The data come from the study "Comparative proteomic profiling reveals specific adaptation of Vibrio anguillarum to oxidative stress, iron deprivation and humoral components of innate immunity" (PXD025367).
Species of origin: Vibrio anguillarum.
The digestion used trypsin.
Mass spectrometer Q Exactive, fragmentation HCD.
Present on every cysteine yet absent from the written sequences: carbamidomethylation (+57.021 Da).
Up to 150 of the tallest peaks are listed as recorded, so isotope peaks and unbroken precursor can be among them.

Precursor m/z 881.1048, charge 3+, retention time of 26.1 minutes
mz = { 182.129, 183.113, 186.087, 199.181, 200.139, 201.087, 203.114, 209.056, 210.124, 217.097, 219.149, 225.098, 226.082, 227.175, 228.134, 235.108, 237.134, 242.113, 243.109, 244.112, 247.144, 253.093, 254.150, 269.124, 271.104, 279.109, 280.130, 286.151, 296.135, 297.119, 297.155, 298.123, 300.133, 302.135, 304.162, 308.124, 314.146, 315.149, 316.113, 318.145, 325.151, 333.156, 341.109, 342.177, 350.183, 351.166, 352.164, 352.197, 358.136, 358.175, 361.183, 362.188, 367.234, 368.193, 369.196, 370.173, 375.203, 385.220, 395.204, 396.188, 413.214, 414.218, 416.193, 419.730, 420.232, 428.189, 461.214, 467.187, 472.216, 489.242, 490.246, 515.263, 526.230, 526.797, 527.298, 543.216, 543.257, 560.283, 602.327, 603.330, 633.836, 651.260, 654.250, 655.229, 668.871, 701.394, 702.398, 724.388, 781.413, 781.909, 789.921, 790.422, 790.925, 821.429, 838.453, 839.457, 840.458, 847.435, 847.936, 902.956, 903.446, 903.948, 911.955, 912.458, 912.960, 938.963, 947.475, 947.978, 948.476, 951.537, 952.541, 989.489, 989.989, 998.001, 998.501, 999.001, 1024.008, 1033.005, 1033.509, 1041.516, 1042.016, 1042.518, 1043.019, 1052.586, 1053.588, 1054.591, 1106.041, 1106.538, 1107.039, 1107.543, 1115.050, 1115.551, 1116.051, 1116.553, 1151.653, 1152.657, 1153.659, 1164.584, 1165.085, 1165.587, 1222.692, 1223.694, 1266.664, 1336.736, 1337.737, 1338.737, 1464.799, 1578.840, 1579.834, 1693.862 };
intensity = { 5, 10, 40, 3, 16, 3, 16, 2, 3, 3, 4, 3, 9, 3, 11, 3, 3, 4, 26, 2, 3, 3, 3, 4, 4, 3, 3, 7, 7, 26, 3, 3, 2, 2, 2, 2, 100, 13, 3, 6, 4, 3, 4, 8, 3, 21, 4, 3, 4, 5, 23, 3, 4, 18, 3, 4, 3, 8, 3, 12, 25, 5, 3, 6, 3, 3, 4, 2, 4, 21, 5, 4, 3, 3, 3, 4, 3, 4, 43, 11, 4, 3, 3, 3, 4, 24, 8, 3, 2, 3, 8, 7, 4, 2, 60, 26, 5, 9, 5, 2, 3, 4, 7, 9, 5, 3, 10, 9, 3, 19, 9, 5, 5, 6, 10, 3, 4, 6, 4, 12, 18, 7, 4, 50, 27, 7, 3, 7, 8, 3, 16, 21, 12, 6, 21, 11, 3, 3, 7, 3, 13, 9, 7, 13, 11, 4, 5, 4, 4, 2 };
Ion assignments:
| m/z | ion |
|---|---|
| 304.162 | y2 |
| 361.183 | y3 |
| 489.242 | y4 |
| 602.327 | y5 |
| 701.394 | y6 |
| 838.453 | y7 |
| 419.730 | y7(2+) |
| 951.537 | y8 |
| 1052.586 | y9 |
| 526.797 | y9(2+) |
| 1151.653 | y10 |
| 1222.692 | y11 |
| 1336.736 | y12 |
| 668.871 | y12(2+) |
| 1464.799 | y13 |
| 1578.840 | y14 |
| 789.921 | y14(2+) |
| 1693.862 | y15 |
| 847.435 | y15(2+) |
| 911.955 | y16(2+) |
| 947.475 | y17(2+) |
| 998.001 | y18(2+) |
| 1041.516 | y19(2+) |
| 1115.050 | y20(2+) |
| 1164.584 | y21(2+) |
| 186.087 | b2 |
| 314.146 | b3 |
| 413.214 | b4 |
| 560.283 | b5 |
| 472.216 | y4-17 |
| 821.429 | y7-17 |
| 724.388 | y13-17(2+) |
| 781.413 | y14-17(2+) |
| 902.956 | y16-18(2+) |
| 903.446 | y16-17(2+) |
| 938.963 | y17-17(2+) |
| 989.489 | y18-17(2+) |
| 1033.005 | y19-17(2+) |
| 1106.041 | y20-18(2+) |
| 1106.538 | y20-17(2+) |
| 296.135 | b3-18 |
| 297.119 | b3-17 |
| 395.204 | b4-18 |
| 396.188 | b4-17 |
| 543.257 | b5-17 |
| 286.151 | a3 |
| 385.220 | a4 |
| 200.139 | int(QV-28) |
| 201.087 | int(AE) |
| 217.097 | int(FS-18) |
| 219.149 | int(VF-28) |
| 228.134 | int(QV) |
| 235.108 | int(FS) |
| 237.134 | int(HV) |
| 243.109 | int(NQ) |
| 247.144 | int(VF) |
| 302.135 | int(TAE) |
| 316.113 | int(AED) |
| 342.177 | int(NQV) |
| 352.197 | int(TIH) |
| 358.136 | int(DNQ) |
| 375.203 | int(QVF) |
| 428.189 | int(NQNA) |
| 244.112 | int(NQ) iso1 |
| 298.123 | b3-17 iso1 |
| 315.149 | b3 iso1 |
| 362.188 | y3 iso1 |
| 414.218 | b4 iso1 |
| 420.232 | y7(2+) iso1 |
| 490.246 | y4 iso1 |
| 527.298 | y9(2+) iso1 |
| 603.330 | y5 iso1 |
| 702.398 | y6 iso1 |
| 781.909 | y14-17(2+) iso1 |
| 790.422 | y14(2+) iso1 |
| 790.925 | y14(2+) iso2 |
| 839.457 | y7 iso1 |
| 840.458 | y7 iso2 |
| 847.936 | y15(2+) iso1 |
| 903.948 | y16-17(2+) iso1 |
| 912.458 | y16(2+) iso1 |
| 912.960 | y16(2+) iso2 |
| 947.978 | y17(2+) iso1 |
| 948.476 | y17(2+) iso2 |
| 952.541 | y8 iso1 |
| 989.989 | y18-17(2+) iso1 |
| 998.501 | y18(2+) iso1 |
| 999.001 | y18(2+) iso2 |
| 1033.509 | y19-17(2+) iso1 |
| 1042.016 | y19(2+) iso1 |
| 1042.518 | y19(2+) iso2 |
| 1043.019 | y19(2+) iso3 |
| 1053.588 | y9 iso1 |
| 1054.591 | y9 iso2 |
| 1107.039 | y20-17(2+) iso1 |
| 1107.543 | y20-17(2+) iso2 |
| 1115.551 | y20(2+) iso1 |
| 1116.051 | y20(2+) iso2 |
| 1116.553 | y20(2+) iso3 |
| 1152.657 | y10 iso1 |
| 1153.659 | y10 iso2 |
| 1165.085 | y21(2+) iso1 |
| 1165.587 | y21(2+) iso2 |
| 1223.694 | y11 iso1 |
| 1337.737 | y12 iso1 |
| 1338.737 | y12 iso2 |
| 1579.834 | y14 iso1 |
Call: ANQVFSTAEDNQNAVTIHVLQGER 99%
Precursor error: +1.3 ppm; Intensity explained: 84%; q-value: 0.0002; Protein match: Chaperone protein DnaK (dnaK, A0AAW4BBY5); Location: 421-444; Taxon: Vibrio anguillarum; Order not fixed by the main ion series: A1-N2, E23-R24